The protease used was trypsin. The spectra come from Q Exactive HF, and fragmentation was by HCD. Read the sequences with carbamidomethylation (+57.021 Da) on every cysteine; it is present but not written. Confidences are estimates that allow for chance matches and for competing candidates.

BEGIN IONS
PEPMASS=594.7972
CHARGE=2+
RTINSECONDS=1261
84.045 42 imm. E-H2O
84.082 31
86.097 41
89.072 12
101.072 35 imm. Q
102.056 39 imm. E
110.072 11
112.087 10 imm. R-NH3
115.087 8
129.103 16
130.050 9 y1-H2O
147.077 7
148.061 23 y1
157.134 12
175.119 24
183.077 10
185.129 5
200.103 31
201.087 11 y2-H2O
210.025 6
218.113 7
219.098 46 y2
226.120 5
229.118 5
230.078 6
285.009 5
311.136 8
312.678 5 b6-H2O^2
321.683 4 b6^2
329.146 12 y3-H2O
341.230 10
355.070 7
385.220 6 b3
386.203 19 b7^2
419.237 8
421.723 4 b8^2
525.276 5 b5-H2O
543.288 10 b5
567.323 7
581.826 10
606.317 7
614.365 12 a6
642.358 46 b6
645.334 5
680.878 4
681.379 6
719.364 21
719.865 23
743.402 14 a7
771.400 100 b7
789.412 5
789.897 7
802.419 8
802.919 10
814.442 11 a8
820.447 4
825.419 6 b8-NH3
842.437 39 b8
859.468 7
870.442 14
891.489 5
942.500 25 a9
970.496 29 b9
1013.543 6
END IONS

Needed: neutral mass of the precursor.
Taking the proton mass 1.00728 off the m/z and then multiplying by 2 gives 1187.580 Da.

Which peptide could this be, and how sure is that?
* RVEASVEAQAQ[Deamidated] - firm

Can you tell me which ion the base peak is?
It is b7 at m/z 771.400: the first 7 residues (RVEASVE), charge 1+.

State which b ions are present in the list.
b3, b5, b6, b7, b8 and b9.